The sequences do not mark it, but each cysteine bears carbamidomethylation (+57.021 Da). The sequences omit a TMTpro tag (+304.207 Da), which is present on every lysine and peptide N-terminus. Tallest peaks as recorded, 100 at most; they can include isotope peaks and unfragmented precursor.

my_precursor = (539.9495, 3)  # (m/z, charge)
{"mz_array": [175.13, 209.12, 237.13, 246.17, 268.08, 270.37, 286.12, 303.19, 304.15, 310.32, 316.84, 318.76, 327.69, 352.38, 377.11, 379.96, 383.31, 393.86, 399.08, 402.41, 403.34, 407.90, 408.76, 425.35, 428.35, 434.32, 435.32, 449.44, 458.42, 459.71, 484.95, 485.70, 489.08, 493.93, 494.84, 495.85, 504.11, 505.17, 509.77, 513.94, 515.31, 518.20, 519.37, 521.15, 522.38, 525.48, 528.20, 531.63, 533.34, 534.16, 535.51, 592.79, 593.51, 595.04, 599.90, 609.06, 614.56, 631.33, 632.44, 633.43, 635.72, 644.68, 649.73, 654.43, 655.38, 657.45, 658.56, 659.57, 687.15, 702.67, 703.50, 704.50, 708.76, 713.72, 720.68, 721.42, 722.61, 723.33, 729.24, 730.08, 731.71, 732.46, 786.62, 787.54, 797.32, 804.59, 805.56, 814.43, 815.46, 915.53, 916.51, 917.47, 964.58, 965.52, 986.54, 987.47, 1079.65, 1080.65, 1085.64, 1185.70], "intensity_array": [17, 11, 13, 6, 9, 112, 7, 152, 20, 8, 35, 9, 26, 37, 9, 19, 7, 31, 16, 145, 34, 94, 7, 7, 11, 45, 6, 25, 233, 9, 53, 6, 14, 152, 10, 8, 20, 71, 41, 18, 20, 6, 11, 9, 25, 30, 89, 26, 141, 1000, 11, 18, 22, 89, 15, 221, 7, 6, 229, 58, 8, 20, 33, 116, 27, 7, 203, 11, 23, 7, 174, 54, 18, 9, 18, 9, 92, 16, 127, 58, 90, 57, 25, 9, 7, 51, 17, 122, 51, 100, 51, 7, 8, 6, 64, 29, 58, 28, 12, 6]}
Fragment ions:
- y3+ +GAR, 303.19
- y4+ +V, 402.41
- y5++ +H, 270.37
- y6+ +D, 654.43
- y6++, 327.69
- y7+ +C, 814.43
- y7++, 407.90
- y8+ +T, 915.53
- y8++, 458.42
- y9+ +A, 986.54
- y9++, 493.93
- b1+ +E, 434.32
- b2+ +V, 533.34
- b3+ +V, 632.44
- b4+ +A, 703.50
- b5+ +T, 804.59
- b7+ +CD, 1079.65
- b8++ +H, 609.06
- b9++ +V, 658.56
- b10++ +G, 687.15
- b11++ +A, 722.61
- y5-NH3+, 522.38
- y8-H2O++, 449.44
- y9-H2O++, 484.95
- b5-H2O+, 786.62
- precursor-H2O+++, 534.16
- y4+ iso1, 403.34
- b1+ iso1, 435.32
- b3+ iso1, 633.43
- y6+ iso1, 655.38
- b4+ iso1, 704.50
- b5-H2O+ iso1, 787.54
- b5+ iso1, 805.56
- y7+ iso1, 815.46
- y8+ iso1, 916.51
- y9+ iso1, 987.47
- b7+ iso1, 1080.65
Suggested sequence: EVVATCDHVGAR
Confidence in the match: high
Elemental formula: C61[13C]7H113N19[15N]2O22S; Share of listed intensity explained: 75%; Bonds covered: 11 of 11; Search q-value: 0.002; Protein: non-reducing end alpha-L-arabinofuranosidase (DEJ46_05250, A0A5P2AKM6); Location: 274-285; Organism: Streptomyces venezuelae; Cleavage: one end was not made by the enzyme; Order not fixed by the main ion series: none

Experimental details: The sample was taken from Streptomyces venezuelae. The sample: strain: NRRL B-65442; material: mycelium from agar colonies; time: 5 days; mixed channels: wild type and mtrA deletion, each on MYM agar and R2YE agar; genome: NZ_CP018074.1. The digesting enzyme was trypsin. Fragment spectra were generated by CID and measured on Orbitrap Eclipse. Expect fragment mass errors of up to 0.5 m/z.